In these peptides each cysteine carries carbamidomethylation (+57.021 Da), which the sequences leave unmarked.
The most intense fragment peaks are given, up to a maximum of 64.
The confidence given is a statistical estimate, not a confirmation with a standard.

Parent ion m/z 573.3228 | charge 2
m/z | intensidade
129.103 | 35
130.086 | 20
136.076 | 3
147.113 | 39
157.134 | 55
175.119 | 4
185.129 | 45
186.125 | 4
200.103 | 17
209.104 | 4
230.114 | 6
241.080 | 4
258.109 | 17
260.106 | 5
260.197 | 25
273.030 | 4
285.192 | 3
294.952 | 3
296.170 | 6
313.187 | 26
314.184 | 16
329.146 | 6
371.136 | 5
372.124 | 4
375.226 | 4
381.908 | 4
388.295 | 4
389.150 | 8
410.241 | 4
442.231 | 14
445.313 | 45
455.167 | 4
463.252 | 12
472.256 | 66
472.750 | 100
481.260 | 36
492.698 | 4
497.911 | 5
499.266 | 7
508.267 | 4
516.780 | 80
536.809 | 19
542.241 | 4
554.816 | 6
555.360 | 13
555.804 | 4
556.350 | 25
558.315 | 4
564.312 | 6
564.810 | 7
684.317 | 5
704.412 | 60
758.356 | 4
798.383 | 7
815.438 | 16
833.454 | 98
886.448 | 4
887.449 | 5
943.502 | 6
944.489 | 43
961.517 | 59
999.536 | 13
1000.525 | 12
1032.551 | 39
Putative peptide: LAQEMQGKIK
Confidence: 0.99
Next best: none close
Calculated mass: 1144.6274 Da
Intensity explained: 87%
Source protein: Fanconi anemia core complex-associated protein 24 (FAAP24, Q9BTP7)
Organism: Homo sapiens
Order not fixed by the main ion series: M5-Q6
Assigned peaks: 472.750 -> y_8-NH3++ | 833.454 -> y_7 | 516.780 -> y_9++ | 472.256 -> y_8-H2O++ | 704.412 -> y_6 | 961.517 -> y_8 | 157.134 -> a_2 | 445.313 -> y_4 | 185.129 -> b_2 | 944.489 -> y_8-NH3 | 1032.551 -> y_9 | 147.113 -> y_1 | 481.260 -> y_8++ | 129.103 -> y_1-H2O | 313.187 -> b_3 | 260.197 -> y_2 | 556.350 -> y_5-NH3 | 130.086 -> y_1-NH3 | 200.103 -> int AQ | 258.109 -> int QE | 314.184 -> int QGK | 815.438 -> y_7-H2O | 442.231 -> b_4 | 999.536 -> b_9 | 389.150 -> int QEM | 564.810 -> p-NH3++ | 329.146 -> int AQE | 564.312 -> p-H2O++ | 943.502 -> y_8-H2O | 230.114 -> int QE-CO | 371.136 -> int QEM-H2O | 260.106 -> int MQ | 886.448 -> b_8 | 186.125 -> int GK | 758.356 -> b_7 | 508.267 -> y_9-NH3++ | 388.295 -> y_3 | 285.192 -> a_3

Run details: The sample is from Homo sapiens. Fragmented by HCD.